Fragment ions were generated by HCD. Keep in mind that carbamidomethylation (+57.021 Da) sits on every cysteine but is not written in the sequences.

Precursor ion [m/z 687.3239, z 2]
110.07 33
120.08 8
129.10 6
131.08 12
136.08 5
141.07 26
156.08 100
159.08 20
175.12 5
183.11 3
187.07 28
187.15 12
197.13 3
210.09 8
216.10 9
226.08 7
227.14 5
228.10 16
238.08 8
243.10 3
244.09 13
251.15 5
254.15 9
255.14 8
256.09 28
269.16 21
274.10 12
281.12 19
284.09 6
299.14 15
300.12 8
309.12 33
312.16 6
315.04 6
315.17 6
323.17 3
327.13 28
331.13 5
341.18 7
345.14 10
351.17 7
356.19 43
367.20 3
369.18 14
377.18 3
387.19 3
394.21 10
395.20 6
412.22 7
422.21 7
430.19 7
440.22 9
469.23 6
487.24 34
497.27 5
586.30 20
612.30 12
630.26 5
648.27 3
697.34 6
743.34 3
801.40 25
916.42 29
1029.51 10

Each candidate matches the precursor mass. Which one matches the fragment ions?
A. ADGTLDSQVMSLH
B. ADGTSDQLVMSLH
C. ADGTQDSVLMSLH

Which one? A, ADGTLDSQVMSLH. The b and y ions that match come to 11 for A, 9 for B and 8 for C.

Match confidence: near certain, 99%
Matched peaks:
imm(H)	110.07
y1	156.08
a2	159.08
b2	187.07
a3	216.10
b3-H2O	226.08
b3	244.09
y2-H2O	251.15
DGT-H2O internal	256.09
y2	269.16
DGT internal	274.10
SQV internal	315.17
b4-H2O	327.13
DSQ internal	331.13
b4	345.14
y3	356.19
DGTL internal	387.19
DSQV internal	430.19
b5-H2O	440.22
y4-H2O	469.23
y4	487.24
y5	586.30
y6-NH3	697.34
y7	801.40
y8	916.42
y9	1029.51